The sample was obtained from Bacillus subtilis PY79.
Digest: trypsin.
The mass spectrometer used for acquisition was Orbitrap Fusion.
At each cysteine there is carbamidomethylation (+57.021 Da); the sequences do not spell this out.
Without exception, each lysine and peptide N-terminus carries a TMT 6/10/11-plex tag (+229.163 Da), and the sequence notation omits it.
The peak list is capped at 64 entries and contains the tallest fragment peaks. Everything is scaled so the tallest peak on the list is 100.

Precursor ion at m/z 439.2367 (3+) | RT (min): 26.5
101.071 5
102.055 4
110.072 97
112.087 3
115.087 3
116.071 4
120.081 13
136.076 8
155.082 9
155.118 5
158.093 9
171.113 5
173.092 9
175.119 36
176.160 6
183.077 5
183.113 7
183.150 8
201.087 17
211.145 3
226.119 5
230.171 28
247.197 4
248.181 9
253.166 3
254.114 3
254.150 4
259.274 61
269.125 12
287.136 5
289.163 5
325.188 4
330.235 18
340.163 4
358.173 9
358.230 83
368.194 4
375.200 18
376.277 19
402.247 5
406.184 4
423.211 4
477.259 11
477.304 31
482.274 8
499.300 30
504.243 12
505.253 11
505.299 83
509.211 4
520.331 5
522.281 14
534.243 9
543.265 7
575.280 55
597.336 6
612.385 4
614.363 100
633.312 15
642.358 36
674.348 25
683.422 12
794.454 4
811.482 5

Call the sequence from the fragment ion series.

The precursor is at m/z 439.2367, its charge is 3+, and its neutral mass is 1314.688 Da.

From the C-terminus, the y series, with water plus one proton (19.018) as its origin:
y1 175.119: +156.101 = R
y3 375.200: +200.081 = a gap that fits A + E (order open)
y4 504.243: +129.043 = E
y5 575.280: +71.037 = A
y6 674.348: +99.068 = V
Spacing between the final y ion and MH+: 641.35 = an unread stretch

b ions: N-terminus first, starting mass one proton (1.007):
b1 358.230: +357.223 = Q with the terminal +229.16
b2 505.299: +147.069 = F
b3 642.358: +137.059 = H

These singly charged ions give only part of the sequence: QFHVAE[200.081]R.

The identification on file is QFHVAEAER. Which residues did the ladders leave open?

AE weighs 200.080, for the gap of 200.081.
Whole peptide: calculated 1314.688 Da, measured 1314.688.

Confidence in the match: 99%
Peak labels: 614.363: a3 | 110.072: immonium H | 505.299: b2 | 358.230: b1 | 575.280: y5 | 642.358: b3 | 175.119: y1 | 477.304: a2 | 230.171: whole tag | 674.348: y6 | 330.235: a1 | 375.200: y3 | 201.087: int AE | 120.081: immonium F | 504.243: y4 | 358.173: y3-NH3 | 173.092: int AE-CO | 158.093: y1-NH3 | 287.136: y2-NH3 | 101.071: immonium Q | 183.077: int AE-H2O | 171.113: int VA | 794.454: b5-H2O | 102.055: immonium E | 112.087: immonium R-NH3